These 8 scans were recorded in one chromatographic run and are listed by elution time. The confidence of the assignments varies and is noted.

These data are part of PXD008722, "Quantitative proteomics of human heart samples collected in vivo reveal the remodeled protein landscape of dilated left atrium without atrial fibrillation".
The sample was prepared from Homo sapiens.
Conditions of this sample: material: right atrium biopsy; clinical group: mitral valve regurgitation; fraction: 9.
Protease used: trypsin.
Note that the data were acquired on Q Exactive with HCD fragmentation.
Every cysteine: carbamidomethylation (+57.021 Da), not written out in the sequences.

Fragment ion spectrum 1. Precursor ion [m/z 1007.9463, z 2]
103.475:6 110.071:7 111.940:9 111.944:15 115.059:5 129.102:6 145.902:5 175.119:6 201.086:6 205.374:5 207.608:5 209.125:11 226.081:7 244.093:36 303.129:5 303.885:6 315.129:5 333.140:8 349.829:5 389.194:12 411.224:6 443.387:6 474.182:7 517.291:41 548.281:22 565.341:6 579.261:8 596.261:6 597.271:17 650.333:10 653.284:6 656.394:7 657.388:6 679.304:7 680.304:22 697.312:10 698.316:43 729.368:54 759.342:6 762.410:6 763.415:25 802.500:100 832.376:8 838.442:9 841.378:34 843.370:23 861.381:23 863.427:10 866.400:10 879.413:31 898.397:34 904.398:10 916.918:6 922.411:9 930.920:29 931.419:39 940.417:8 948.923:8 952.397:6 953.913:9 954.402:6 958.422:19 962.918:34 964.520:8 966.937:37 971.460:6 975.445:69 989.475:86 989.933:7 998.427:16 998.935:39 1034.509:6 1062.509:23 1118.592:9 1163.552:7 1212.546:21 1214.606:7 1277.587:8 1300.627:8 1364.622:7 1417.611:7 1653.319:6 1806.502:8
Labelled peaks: 201.086 [y2-18] | 303.129 [int. TNS] | 315.129 [y3-18] | 333.140 [y3] | 389.194 [b3] | 474.182 [int. TENE] | 517.291 [b4] | 729.368 [b6] | 832.376 [b15-18(2+)] | 841.378 [b15(2+)] | 898.397 [b16(2+)] | 953.913 [b17-18(2+)] | 954.402 [b17-17(2+)] | 962.918 [b17(2+)] | 975.445 [precursor-64(2+)] | 998.427 [precursor-18(2+)] | 998.935 [precursor-17(2+)] | 1034.509 [a9] | 1062.509 [b9] | 1163.552 [b10] | 1277.587 [b11] | 1300.627 [b12-64] | 1364.622 [b12]
Proposed sequence: MTRKPDSM[Oxidation]VTNSSTENEA with an M+1 precursor
Assignment confidence: confident

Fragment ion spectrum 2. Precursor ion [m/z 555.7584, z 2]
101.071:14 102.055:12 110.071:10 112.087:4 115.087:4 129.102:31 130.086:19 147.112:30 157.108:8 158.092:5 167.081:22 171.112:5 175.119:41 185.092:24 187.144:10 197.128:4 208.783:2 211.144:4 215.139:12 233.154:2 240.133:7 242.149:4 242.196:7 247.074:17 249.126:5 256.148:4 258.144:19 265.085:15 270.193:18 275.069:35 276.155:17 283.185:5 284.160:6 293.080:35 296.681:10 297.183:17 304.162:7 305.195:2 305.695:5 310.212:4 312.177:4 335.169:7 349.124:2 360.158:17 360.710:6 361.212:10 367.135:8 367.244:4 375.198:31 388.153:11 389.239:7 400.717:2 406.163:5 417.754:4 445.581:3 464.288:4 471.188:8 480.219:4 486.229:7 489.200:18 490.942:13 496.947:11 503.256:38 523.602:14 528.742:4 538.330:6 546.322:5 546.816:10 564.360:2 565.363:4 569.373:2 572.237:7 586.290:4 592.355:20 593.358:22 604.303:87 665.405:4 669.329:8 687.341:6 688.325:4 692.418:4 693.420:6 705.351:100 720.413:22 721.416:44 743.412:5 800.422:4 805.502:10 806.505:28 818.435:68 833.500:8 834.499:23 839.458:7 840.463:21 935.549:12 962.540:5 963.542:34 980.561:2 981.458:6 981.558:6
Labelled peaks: 101.071 [Imm-Q] | 102.055 [a1] | 112.087 [Imm-R-17] | 157.108 [y1-18] | 158.092 [y1-17] | 175.119 [y1] | 265.085 [a2] | 275.069 [b2-18] | 293.080 [b2] | 304.162 [y2] | 375.198 [y3] | 388.153 [b3-18] | 400.717 [y7-18(2+)] | 406.163 [b3] | 486.229 [y4-17] | 489.200 [b4-18] | 503.256 [y4] | 586.290 [y5-18] | 604.303 [y5] | 687.341 [y6-18] | 688.325 [y6-17] | 705.351 [y6] | 800.422 [y7-18] | 818.435 [y7] | 981.458 [y8]
Proposed sequence: EM[Dioxidation]LTTQAER
Assignment confidence: probable

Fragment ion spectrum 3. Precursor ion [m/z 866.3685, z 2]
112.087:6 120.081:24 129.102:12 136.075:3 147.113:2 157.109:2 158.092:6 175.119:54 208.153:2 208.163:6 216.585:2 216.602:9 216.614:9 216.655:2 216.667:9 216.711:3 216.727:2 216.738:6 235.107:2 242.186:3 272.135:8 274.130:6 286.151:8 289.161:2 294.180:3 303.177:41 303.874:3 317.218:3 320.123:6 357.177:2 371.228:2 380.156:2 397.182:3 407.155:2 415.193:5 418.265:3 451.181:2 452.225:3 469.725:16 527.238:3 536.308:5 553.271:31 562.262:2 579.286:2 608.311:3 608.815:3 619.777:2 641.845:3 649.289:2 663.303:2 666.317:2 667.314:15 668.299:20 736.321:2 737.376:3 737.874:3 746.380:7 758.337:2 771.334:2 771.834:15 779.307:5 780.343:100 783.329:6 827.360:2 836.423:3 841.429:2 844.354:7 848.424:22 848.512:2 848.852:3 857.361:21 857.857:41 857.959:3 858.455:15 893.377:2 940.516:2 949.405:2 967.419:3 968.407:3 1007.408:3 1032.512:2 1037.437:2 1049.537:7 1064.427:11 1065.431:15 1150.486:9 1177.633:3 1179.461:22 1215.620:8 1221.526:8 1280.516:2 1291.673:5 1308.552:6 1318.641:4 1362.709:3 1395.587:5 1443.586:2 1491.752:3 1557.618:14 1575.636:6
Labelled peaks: 112.087 [Imm-R-17] | 120.081 [Imm-F] | 136.075 [Imm-Y] | 157.109 [y1-18] | 158.092 [y1-17] | 175.119 [y1] | 235.107 [int. FS] | 272.135 [y2-17] | 289.161 [y2] | 320.123 [b3] | 407.155 [b4] | 452.225 [y3] | 527.238 [y8(2+)] | 553.271 [y4] | 619.777 [y10(2+)] | 668.299 [y5] | 771.334 [y13-18(2+)] | 771.834 [y13-17(2+)] | 779.307 [b14(2+)] | 780.343 [y13(2+)] | 783.329 [y6] | 857.361 [precursor-18(2+)] | 857.857 [precursor-17(2+)] | 949.405 [b9] | 1064.427 [b10] | 1150.486 [y9-17] | 1179.461 [b11] | 1221.526 [y10-17] | 1280.516 [b12] | 1308.552 [y11-17] | 1395.587 [y12-17] | 1443.586 [b13] | 1557.618 [b14]
Proposed sequence: GDFSSANNRDN[Deamidated]TYNR
Assignment confidence: confident

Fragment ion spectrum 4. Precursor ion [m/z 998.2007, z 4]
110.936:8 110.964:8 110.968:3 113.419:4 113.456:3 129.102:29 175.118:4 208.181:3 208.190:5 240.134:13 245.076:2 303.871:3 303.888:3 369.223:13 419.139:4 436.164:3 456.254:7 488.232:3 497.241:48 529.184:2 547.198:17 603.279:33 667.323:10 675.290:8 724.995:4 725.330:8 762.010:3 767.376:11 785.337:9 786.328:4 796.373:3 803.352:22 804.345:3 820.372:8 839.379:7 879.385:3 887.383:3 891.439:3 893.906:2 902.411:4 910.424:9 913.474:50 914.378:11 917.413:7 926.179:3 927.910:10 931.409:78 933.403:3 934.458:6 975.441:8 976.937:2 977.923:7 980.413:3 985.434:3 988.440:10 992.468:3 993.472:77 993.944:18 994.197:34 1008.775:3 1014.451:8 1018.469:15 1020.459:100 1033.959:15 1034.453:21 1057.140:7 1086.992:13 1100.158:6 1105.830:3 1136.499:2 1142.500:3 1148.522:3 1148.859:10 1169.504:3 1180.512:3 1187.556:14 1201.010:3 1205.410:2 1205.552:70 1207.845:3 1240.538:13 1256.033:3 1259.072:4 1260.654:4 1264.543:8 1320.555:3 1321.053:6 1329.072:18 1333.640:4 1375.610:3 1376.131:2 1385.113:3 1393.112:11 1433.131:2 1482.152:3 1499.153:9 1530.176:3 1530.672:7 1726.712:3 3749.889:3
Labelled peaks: 175.118 [y1] | 245.076 [int. DE] | 369.223 [y3] | 419.139 [b4] | 456.254 [y4] | 488.232 [y13(3+)] | 497.241 [y9(2+)] | 529.184 [b5-18] | 547.198 [b5] | 603.279 [y11(2+)] | 667.323 [y12(2+)] | 675.290 [b6] | 724.995 [y20(3+)] | 725.330 [y20(3+) 13C] | 767.376 [y7] | 785.337 [b7-18] | 786.328 [b7-17] | 803.352 [b7] | 839.379 [y23(3+)] | 879.385 [y8-17] | 910.424 [y17(2+)] | 914.378 [b8-17] | 917.413 [y25(3+)] | 931.409 [b8] | 977.923 [b17(2+)] | 993.472 [y9] | 993.944 [precursor-17(4+)] | 994.197 [precursor-17(4+) 13C] | 1018.469 [y19(2+)] | 1020.459 [y28(3+)] | 1086.992 [y20(2+)] | 1105.830 [y30(3+)] | 1136.499 [b20(2+)] | 1142.500 [y21-17(2+)] | 1148.522 [y31(3+)] | 1148.859 [y31(3+) 13C] | 1205.552 [y11] | 1207.845 [b33(3+)] | 1240.538 [b11] | 1256.033 [b23-17(2+)] | 1264.543 [b23(2+)] | 1320.555 [b24-17(2+)] | 1321.053 [b24-17(2+) 13C] | 1329.072 [b24(2+)] | 1333.640 [y12] | 1375.610 [y25(2+)] | 1393.112 [b25(2+)] | 1433.131 [y26(2+)] | 1499.153 [b27(2+)] | 1530.176 [y28(2+)] | 1530.672 [y28(2+) 13C]
Proposed sequence: SSDEQKQQPPN[Deamidated]SFSQQHSETQGAEKPDPESSHSPPR
Assignment confidence: probable

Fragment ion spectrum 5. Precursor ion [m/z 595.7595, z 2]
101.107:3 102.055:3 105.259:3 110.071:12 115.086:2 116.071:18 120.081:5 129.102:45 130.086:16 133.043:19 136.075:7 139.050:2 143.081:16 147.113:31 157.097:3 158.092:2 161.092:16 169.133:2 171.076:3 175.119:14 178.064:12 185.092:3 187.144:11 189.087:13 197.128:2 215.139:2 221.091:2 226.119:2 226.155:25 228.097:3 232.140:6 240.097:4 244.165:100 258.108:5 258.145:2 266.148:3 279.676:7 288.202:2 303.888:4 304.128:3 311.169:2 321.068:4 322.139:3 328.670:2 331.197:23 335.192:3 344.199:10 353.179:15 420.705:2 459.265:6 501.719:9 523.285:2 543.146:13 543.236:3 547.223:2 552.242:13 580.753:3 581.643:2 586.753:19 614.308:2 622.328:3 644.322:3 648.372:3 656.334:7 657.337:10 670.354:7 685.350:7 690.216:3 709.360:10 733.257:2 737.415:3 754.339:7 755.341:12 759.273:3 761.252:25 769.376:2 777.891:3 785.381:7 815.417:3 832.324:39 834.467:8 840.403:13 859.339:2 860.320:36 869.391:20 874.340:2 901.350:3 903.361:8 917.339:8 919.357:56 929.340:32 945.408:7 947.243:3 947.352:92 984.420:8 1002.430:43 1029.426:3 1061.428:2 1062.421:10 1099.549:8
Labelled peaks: 101.107 [Imm-K] | 120.081 [Imm-F] | 129.102 [y1-18] | 130.086 [y1-17] | 133.043 [Imm-C(cam)] | 147.113 [y1] | 157.097 [int. SP-28] | 161.092 [a2] | 171.076 [b2-18] | 185.092 [int. SP] | 189.087 [b2] | 226.155 [y2-18] | 228.097 [b3-18] | 244.165 [y2] | 258.145 [int. AVS] | 331.197 [y3] | 501.719 [y9(2+)] | 543.146 [b5] | 543.236 [y10-18(2+)] | 552.242 [y10(2+)] | 586.753 [precursor-18(2+)] | 648.372 [y6] | 690.216 [b6] | 733.257 [a7] | 761.252 [b7] | 785.381 [y7] | 832.324 [a8] | 860.320 [b8] | 919.357 [a9] | 929.340 [b9-18] | 945.408 [y8] | 947.352 [b9] | 984.420 [y9-18] | 1002.430 [y9]
Proposed sequence: STGCDFAVSPK with a sodium ion in place of a proton (+21.982 Da) (unlocalised)
Assignment confidence: probable

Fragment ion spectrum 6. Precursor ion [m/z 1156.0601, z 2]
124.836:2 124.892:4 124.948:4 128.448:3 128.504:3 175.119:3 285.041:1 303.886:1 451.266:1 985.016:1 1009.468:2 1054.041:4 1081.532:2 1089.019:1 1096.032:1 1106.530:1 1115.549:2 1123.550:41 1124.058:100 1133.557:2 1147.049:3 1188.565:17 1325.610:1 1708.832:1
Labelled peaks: 175.119 [y1] | 451.266 [y3] | 1009.468 [y7-17] | 1106.530 [y8-17] | 1123.550 [y8] | 1124.058 [precursor-64(2+)] | 1147.049 [precursor-18(2+)] | 1188.565 [b11] | 1325.610 [y10] | 1708.832 [y14]
Proposed sequence: IREGM[Oxidation]AALQSDPW[Trp->Kynurenin]QQELYR
Assignment confidence: unlikely

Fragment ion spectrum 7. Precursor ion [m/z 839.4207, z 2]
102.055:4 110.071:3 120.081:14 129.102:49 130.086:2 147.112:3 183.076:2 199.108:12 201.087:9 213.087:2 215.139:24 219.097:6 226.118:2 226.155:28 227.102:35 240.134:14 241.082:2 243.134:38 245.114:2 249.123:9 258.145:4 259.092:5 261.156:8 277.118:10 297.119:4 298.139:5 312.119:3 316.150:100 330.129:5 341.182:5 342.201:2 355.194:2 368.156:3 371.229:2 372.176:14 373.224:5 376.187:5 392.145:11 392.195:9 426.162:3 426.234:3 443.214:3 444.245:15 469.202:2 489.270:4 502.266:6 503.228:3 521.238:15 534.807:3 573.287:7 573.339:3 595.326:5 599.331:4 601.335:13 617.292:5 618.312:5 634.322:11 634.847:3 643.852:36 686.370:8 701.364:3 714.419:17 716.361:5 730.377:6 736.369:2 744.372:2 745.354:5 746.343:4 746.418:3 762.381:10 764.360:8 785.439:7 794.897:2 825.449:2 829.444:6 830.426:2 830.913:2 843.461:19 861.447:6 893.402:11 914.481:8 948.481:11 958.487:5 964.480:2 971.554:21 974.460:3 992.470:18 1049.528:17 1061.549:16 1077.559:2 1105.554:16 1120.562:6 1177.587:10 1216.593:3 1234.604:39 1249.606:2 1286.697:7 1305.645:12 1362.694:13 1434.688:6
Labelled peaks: 102.055 [Imm-E] | 120.081 [Imm-F] | 199.108 [int. PQ[Deamidated]-28] | 201.087 [y2-18] | 213.087 [int. DP] | 215.139 [int. IE-28] | 219.097 [y2] | 226.155 [int. PK] | 227.102 [int. PQ[Deamidated]] | 240.134 [int. EK-18] | 243.134 [int. IE] | 249.123 [a2] | 258.145 [int. EK] | 277.118 [b2] | 298.139 [y3-18] | 316.150 [y3] | 341.182 [int. DPK] | 342.201 [int. EVI] | 371.229 [int. IEK] | 373.224 [int. PKF] | 376.187 [int. FEV] | 392.145 [b3] | 426.234 [y4-18] | 444.245 [y4] | 489.270 [int. FEVI] | 502.266 [int. PKFE] | 573.287 [y5] | 595.326 [y10(2+)] | 601.335 [int. PKFEV] | 617.292 [b5] | 634.847 [y11-18(2+)] | 643.852 [y11(2+)] | 686.370 [y6] | 701.364 [y12(2+)] | 714.419 [int. PKFEVI] | 730.377 [b12(2+)] | 736.369 [a6] | 746.343 [b6-18] | 764.360 [b6] | 785.439 [y7] | 794.897 [b13(2+)] | 830.913 [precursor-17(2+)] | 893.402 [b7] | 914.481 [y8] | 964.480 [a8] | 974.460 [b8-18] | 992.470 [b8] | 1061.549 [y9] | 1077.559 [a9] | 1105.554 [b9] | 1216.593 [b10-18] | 1234.604 [b10] | 1286.697 [y11] | 1362.694 [b11]
Proposed sequence: FEDPKFEVIEKPQ[Deamidated]A
Assignment confidence: confident

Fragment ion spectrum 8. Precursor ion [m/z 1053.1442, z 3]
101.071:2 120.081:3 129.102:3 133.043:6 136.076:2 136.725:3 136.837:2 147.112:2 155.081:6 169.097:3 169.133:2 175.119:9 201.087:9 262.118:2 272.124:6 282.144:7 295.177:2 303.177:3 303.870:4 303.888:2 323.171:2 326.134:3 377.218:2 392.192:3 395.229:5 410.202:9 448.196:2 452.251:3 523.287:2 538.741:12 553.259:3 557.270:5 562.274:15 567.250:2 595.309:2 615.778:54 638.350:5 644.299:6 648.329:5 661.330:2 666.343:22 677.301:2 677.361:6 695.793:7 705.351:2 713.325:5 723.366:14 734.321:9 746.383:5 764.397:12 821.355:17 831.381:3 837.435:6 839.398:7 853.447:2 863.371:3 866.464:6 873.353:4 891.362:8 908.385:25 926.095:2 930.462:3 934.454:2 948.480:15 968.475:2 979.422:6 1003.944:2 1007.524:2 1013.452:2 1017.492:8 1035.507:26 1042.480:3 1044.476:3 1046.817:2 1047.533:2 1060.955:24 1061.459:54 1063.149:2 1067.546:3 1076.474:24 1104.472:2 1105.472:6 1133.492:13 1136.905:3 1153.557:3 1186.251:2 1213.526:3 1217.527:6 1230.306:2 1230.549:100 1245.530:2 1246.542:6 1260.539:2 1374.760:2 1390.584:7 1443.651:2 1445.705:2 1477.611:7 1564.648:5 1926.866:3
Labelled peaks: 101.071 [Imm-Q] | 120.081 [Imm-F] | 133.043 [Imm-C(cam)] | 155.081 [int. GP] | 169.097 [int. AP] | 175.119 [y1] | 201.087 [b2] | 272.124 [b3] | 282.144 [int. PPS] | 303.177 [y2] | 323.171 [int. PGPA] | 395.229 [int. PPSL] | 410.202 [int. PPSQ] | 452.251 [int. PPSLG] | 538.741 [y10(2+)] | 553.259 [b6] | 557.270 [int. PPSQF] | 562.274 [y4] | 567.250 [y11(2+)] | 615.778 [y12(2+)] | 638.350 [a7] | 644.299 [int. PPSQFS] | 648.329 [b7-18] | 666.343 [b7] | 677.301 [y5] | 695.793 [y13(2+)] | 705.351 [b8-18] | 723.366 [b8] | 734.321 [y6] | 821.355 [y7] | 891.362 [y8-17] | 908.385 [y8] | 930.462 [b11-18] | 948.480 [b11] | 979.422 [y9] | 1017.492 [b12-18] | 1035.507 [b12] | 1060.955 [y20(2+)] | 1061.459 [y20(2+) 13C] | 1076.474 [y10] | 1104.472 [y21(2+)] | 1133.492 [y11] | 1213.526 [y12-17] | 1230.549 [y12] | 1245.530 [y25(2+)] | 1390.584 [y13] | 1477.611 [y14] | 1564.648 [y15]
Proposed sequence: AEAPPSLGPGASPPSQFSSCPGPASSGDQMQR with an M+2 precursor
Assignment confidence: confident